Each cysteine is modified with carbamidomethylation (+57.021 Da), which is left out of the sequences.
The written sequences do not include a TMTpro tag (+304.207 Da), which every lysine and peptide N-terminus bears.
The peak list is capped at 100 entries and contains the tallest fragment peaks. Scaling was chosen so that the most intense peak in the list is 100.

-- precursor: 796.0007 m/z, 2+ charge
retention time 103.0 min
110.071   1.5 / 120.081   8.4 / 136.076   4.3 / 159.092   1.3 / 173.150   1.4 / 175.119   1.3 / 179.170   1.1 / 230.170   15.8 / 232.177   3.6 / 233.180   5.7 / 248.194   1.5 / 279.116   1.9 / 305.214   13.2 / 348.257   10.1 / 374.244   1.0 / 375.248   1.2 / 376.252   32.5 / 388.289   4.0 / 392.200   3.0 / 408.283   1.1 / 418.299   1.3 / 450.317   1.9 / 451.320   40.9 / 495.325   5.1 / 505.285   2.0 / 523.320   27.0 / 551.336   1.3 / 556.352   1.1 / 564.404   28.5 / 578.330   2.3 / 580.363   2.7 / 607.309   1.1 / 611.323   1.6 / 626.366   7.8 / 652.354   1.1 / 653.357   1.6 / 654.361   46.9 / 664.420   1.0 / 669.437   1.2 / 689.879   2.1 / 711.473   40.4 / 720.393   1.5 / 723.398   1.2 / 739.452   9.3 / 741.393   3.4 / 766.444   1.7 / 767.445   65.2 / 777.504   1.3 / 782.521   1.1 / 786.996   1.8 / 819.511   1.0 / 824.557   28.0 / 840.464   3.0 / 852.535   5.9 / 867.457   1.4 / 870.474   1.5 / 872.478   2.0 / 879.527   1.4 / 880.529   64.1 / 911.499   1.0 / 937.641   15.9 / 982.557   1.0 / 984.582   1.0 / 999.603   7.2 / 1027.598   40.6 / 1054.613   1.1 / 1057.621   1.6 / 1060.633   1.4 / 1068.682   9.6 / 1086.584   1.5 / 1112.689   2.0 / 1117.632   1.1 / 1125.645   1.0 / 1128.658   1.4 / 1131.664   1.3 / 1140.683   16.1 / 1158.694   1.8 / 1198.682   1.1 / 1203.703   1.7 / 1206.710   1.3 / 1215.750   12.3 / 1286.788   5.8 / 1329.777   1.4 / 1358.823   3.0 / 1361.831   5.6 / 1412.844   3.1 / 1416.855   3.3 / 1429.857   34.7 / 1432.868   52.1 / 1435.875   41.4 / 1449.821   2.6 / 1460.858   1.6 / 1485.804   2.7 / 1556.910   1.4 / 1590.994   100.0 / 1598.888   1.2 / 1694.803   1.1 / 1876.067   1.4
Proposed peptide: AFMLLFLK, 0.99
Modified residues: only the fixed ones; Precursor error: +0.3 ppm; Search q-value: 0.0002; Organism: Rattus norvegicus
Peak annotations: [(451.320, "y1"), (564.404, "y2"), (711.473, "y3"), (824.557, "y4"), (937.641, "y5"), (1068.682, "y6"), (1215.750, "y7"), (376.252, "b1"), (523.320, "b2"), (654.361, "b3"), (767.445, "b4"), (880.529, "b5"), (1027.598, "b6"), (1140.683, "b7"), (348.257, "a1"), (495.325, "a2"), (626.366, "a3"), (739.452, "a4"), (852.535, "a5"), (999.603, "a6"), (1112.689, "a7"), (786.996, "precursor-H2O^2"), (1590.994, "precursor"), (279.116, "int FM"), (374.244, "int LLF"), (392.200, "int FML"), (505.285, "int FMLL"), (120.081, "imm. F"), (305.214, "whole tag")]

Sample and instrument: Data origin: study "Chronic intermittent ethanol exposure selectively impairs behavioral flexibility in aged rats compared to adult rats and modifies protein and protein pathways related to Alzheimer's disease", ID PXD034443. Sample from Rattus norvegicus. Sample conditions: material: hippocampus; time: young adult (8 weeks old at start); tmt mix: ethanol gavage and water gavage rats; fraction: 16. Peptides were generated by digestion with trypsin. Measured on Q Exactive HF.